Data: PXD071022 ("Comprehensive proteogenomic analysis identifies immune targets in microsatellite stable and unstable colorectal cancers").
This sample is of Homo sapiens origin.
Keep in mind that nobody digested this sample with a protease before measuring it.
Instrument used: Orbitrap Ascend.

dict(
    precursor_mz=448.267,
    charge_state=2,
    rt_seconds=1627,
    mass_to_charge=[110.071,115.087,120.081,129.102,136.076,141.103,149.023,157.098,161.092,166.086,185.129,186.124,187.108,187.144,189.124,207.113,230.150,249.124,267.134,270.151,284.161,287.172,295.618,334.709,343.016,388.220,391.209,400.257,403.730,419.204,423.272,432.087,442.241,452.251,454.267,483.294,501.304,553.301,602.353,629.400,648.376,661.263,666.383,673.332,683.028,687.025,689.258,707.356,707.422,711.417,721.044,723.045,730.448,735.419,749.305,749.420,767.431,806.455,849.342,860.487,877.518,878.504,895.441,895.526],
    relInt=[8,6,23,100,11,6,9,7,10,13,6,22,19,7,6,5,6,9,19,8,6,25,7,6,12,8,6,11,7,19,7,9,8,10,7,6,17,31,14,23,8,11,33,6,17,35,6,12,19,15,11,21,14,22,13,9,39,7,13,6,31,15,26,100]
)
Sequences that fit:
* KTITGKTF (prob. 0.99)
Molecular formula: C41H70N10O12
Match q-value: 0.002
Source protein: Actin-related protein 2/3 complex subunit 2 (ARPC2, O15144)
Organism: Homo sapiens
Neutral mass: 894.519 Da
Ions assigned:
895.526 → precursor
767.431 → y7
666.383 → y6
553.301 → y5
287.172 → internal TGK
629.400 → b6
120.081 → Imm-F
267.134 → y2
501.304 → b5
730.448 → b7
166.086 → y1
400.257 → internal ITGK
452.251 → y4
249.124 → y2-H2O
749.420 → y7-H2O
648.376 → y6-H2O
388.220 → internal TGKT
483.294 → b5-H2O
230.150 → b2
Probable co-eluting peptide: SPTRPPVAA, 2+, precursor 448.25. Ions: y2 161.092, b4 442.241, y5 454.267, y7 711.417, b7 735.419, b8 806.455